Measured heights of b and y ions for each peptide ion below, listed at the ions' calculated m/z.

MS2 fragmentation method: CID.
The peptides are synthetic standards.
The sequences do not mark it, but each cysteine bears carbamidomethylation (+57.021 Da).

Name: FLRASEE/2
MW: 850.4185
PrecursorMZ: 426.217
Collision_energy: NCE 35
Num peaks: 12
148.060 23 y1
261.160 13 b2
277.103 5 y2
288.169 2 b5++
352.690 10 b6++
364.135 3 y3
417.261 100 b3
435.172 4 y4
488.298 6 b4
575.330 16 b5
591.273 43 y5
704.373 73 b6

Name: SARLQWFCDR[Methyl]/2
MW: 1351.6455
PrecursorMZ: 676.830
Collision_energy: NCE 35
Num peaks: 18
189.135 2 y1
304.162 4 y2
315.178 8 b3
428.262 6 b4
464.192 6 y3
525.253 2 b8++
556.320 13 b5
582.766 2 b9++
597.795 8 y8++
611.261 18 y4
633.314 5 y9++
742.399 12 b6
797.340 31 y5
889.468 15 b7
925.398 19 y6
1038.483 27 y7
1049.499 7 b8
1164.526 100 b9

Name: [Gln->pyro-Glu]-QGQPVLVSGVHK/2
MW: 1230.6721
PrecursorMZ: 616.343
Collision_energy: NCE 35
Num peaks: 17
284.172 7 y2
297.119 25 b3
383.240 1 y3
394.172 17 b4
440.262 13 y4
468.287 74 y9++
493.241 75 b5
527.294 93 y5
606.325 36 b6
626.362 56 y6
705.393 20 b7
739.446 100 y7
792.425 3 b8
838.515 8 y8
935.567 28 y9
948.515 2 b10
1085.574 11 b11

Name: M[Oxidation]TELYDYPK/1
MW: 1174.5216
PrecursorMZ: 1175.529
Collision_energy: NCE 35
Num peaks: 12
378.133 11 b3
407.229 98 y3
491.217 30 b4
522.256 50 y4
654.280 19 b5
685.319 55 y5
769.307 88 b6
798.403 100 y6
927.446 23 y7
932.371 75 b7
1028.494 8 y8
1029.423 5 b8

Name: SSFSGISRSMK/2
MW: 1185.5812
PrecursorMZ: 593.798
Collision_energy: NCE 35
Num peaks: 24
175.071 3 b2
278.153 6 y2
304.663 3 y5++
322.140 6 b3
361.205 1 y6++
365.185 10 y3
389.716 6 y7++
409.172 6 b4
411.709 3 b8++
433.232 34 y8++
466.193 34 b5
506.766 100 y9++
521.286 13 y4
550.282 24 y10++
579.277 17 b6
608.318 57 y5
666.309 1 b7
721.403 54 y6
778.424 70 y7
822.410 14 b8
865.456 71 y8
909.442 16 b9
1012.524 21 y9
1040.483 46 b10

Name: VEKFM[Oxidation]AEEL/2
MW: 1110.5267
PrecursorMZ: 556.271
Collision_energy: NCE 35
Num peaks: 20
229.118 24 b2
261.145 13 y2
326.162 3 b5++
357.213 7 b3
361.681 2 b6++
390.187 5 y3
426.202 15 b7++
442.215 3 y7++
461.224 21 y4
490.723 100 b8++
504.282 9 b4
506.736 7 y8++
608.260 7 y5
651.317 41 b5
722.354 19 b6
755.328 24 y6
851.397 63 b7
883.423 74 y7
980.439 40 b8
1012.466 9 y8

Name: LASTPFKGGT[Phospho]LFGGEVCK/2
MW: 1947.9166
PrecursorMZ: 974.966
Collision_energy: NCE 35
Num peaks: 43
307.143 19 y2
373.208 30 b4
406.212 26 y3
430.237 6 b9++
470.261 1 b5
520.744 2 b10++
535.254 9 y4
574.246 3 y10++
577.286 2 b11++
592.276 11 y5
617.329 8 b6
649.297 59 y6
650.820 3 b12++
666.805 6 y12++
707.842 7 b14++
740.339 100 y13++
745.424 19 b7
772.363 16 b15++
788.865 60 y14++
796.366 62 y7
802.446 18 b8
821.897 8 b16++
839.389 29 y15++
859.467 14 b9
882.905 31 y16++
901.913 11 b17++
909.450 96 y8
918.424 20 y17++
1040.481 7 b10
1090.464 5 y9
1147.485 7 y10
1153.565 5 b11
1204.507 65 y11
1300.634 18 b12
1332.602 20 y12
1357.655 4 b13
1414.677 2 b14
1479.670 20 y13
1543.719 12 b15
1576.723 18 y14
1642.788 13 b16
1764.803 2 y16
1802.818 4 b17

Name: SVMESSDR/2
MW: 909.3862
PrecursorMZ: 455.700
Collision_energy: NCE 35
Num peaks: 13
175.119 2 y1
187.108 23 b2
290.146 2 y2
318.148 8 b3
362.650 54 y6++
377.178 11 y3
412.184 4 y7++
447.191 31 b4
464.210 27 y4
534.223 6 b5
593.253 28 y5
724.293 100 y6
736.282 2 b7

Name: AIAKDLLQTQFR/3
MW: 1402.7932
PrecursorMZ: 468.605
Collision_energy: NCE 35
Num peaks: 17
185.128 34 b2
276.150 7 y4++
322.187 22 y2
340.180 20 y5++
363.231 20 b7++
396.722 2 y6++
427.261 39 b8++
450.246 20 y3
477.785 5 b9++
541.814 15 b10++
551.294 46 y4
574.825 7 y9++
610.343 100 y10++
612.372 22 b6
679.352 22 y5
725.456 29 b7
853.514 5 b8

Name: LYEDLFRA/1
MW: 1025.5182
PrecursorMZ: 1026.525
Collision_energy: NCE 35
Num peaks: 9
393.224 5 y3
506.309 100 y4
521.224 7 b4
621.336 44 y5
634.308 6 b5
750.378 3 y6
781.377 5 b6
913.441 3 y7
937.478 51 b7

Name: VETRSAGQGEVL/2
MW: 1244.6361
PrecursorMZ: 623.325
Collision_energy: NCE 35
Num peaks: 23
229.118 3 b2
231.170 9 y2
351.182 1 b7++
417.234 3 y4
443.723 2 b9++
486.267 5 b4
508.244 34 b10++
509.270 3 y10++
545.293 2 y5
557.778 100 b11++
573.299 4 b5
573.791 2 y11++
602.314 7 y6
644.336 10 b6
673.352 1 y7
701.358 2 b7
760.384 2 y8
829.416 13 b8
886.438 4 b9
916.485 2 y9
1015.480 25 b10
1017.532 8 y10
1114.549 2 b11

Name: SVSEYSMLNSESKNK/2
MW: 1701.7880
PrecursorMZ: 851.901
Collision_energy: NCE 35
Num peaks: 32
261.156 5 y2
274.140 1 b3
389.251 3 y3
403.182 4 b4
460.246 1 y8++
476.283 17 y4
566.246 4 b5
569.282 3 y10++
605.325 7 y5
650.814 22 y11++
653.278 2 b6
692.357 23 y6
715.335 11 y12++
721.827 2 b13++
758.851 100 y13++
778.849 3 b14++
784.318 4 b7
806.400 43 y7
808.385 14 y14++
897.402 3 b8
919.484 38 y8
1011.445 3 b9
1050.525 29 y9
1098.477 4 b10
1137.557 60 y10
1227.520 3 b11
1300.620 25 y11
1314.552 2 b12
1429.663 3 y12
1442.647 3 b13
1516.695 7 y13
1556.690 4 b14

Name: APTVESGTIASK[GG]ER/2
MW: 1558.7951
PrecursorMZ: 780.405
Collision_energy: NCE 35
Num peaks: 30
270.145 5 b3
304.162 10 y2
369.213 12 b4
488.265 2 y8++
498.256 12 b5
531.781 12 y9++
546.299 18 y3
585.288 13 b6
596.302 7 y10++
628.828 3 b12++
633.331 59 y4
642.309 3 b7
645.836 12 y11++
693.349 7 b13++
696.360 12 y12++
704.369 100 y5
743.357 26 b8
744.886 35 y13++
817.453 33 y6
856.441 13 b9
918.500 18 y7
927.478 12 b10
975.522 46 y8
1014.510 9 b11
1062.554 62 y9
1191.596 47 y10
1256.648 6 b12
1290.665 9 y11
1385.691 13 b13
1391.713 6 y12